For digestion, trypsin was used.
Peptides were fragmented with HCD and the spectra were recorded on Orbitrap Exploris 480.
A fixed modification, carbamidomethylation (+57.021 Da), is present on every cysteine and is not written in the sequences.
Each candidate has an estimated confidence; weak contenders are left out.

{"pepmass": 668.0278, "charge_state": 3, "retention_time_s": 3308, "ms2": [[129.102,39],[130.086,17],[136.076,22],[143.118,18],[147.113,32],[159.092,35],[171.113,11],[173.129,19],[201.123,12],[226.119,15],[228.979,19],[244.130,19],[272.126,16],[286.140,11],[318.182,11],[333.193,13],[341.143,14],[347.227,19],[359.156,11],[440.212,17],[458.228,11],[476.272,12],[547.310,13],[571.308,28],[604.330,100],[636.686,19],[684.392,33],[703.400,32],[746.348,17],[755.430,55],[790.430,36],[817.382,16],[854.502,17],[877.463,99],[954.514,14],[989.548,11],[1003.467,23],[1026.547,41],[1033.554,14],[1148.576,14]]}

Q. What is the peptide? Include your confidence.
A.
  DKVDLIAVDGVSSVGAETVK (98%)

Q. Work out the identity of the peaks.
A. y1-H2O = 129.102, y1-NH3 = 130.086, internal-AV-CO = 143.118, y1 = 147.113, internal-AV = 171.113, internal-TV-CO = 173.129, internal-TV = 201.123, b2-H2O = 226.119, b2 = 244.130, internal-VDG = 272.126, internal-AVD = 286.140, y3 = 347.227, internal-DGVS = 359.156, b4-H2O = 440.212, b4 = 458.228, y4 = 476.272, y5 = 547.310, b5 = 571.308, y6 = 604.330, b6 = 684.392, y7 = 703.400, b7 = 755.430, y8 = 790.430, b8 = 854.502, y9 = 877.463, b10 = 1026.547, y11 = 1033.554, y12 = 1148.576